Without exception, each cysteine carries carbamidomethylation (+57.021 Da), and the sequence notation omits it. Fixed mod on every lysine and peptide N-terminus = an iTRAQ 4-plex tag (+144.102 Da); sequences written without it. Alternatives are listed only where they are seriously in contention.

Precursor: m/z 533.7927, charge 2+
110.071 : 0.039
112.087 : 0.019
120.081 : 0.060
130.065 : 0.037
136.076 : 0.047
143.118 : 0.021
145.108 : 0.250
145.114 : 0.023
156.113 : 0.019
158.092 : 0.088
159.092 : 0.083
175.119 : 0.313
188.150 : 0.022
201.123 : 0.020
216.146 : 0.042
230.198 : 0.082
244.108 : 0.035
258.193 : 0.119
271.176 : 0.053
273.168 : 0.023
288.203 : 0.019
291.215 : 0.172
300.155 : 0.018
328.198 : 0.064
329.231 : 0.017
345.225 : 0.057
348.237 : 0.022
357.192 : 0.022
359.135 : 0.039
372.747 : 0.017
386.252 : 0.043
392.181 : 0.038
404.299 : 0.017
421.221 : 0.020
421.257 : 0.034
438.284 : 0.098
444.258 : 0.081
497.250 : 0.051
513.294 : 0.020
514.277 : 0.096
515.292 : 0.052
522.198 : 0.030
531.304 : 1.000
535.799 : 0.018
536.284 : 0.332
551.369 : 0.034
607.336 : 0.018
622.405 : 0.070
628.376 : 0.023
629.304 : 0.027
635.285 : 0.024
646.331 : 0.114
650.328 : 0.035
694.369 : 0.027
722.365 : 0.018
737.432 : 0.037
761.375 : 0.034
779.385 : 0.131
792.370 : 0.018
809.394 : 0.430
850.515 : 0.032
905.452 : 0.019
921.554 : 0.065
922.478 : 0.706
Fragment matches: 112.087 = imm. R-NH3; 136.076 = imm. Y; 145.108 = tag ion; 158.092 = y(1)-NH3; 159.092 = imm. W; 175.119 = y(1); 230.198 = a(1); 244.108 = internal-WG; 258.193 = b(1); 271.176 = y(2)-NH3; 288.203 = y(2); 328.198 = y(3)-NH3; 345.225 = y(3); 357.192 = internal-WGL; 359.135 = internal-DWG; 421.257 = b(2); 513.294 = y(4)-H2O; 514.277 = y(4)-NH3; 522.198 = internal-YDWG; 531.304 = y(4); 536.284 = b(3); 629.304 = y(5)-NH3; 646.331 = y(5); 694.369 = a(4); 722.365 = b(4); 761.375 = b(5)-H2O; 779.385 = b(5); 792.370 = y(6)-NH3; 809.394 = y(6)
ID: LYDWGLR - firm, 99%
Modified residues: only the fixed ones | Elemental formula: C48[13C]3H75N12[15N]O12 | Monoisotopic mass: 1065.5729 Da | Precursor mass error: -1.9 ppm | Share of listed intensity explained: 64% | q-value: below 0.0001 | From protein: MICOS complex subunit Mic26 (Apoo, Q9DCZ4) | Protein positions: 166-172

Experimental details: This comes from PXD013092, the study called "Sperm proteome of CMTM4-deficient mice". Sample from Mus musculus. Recorded for this sample: material: sperm; itraq mix: Cmtm4 knockout and wild type. The digestion used trypsin. Spectra were acquired on Q Exactive.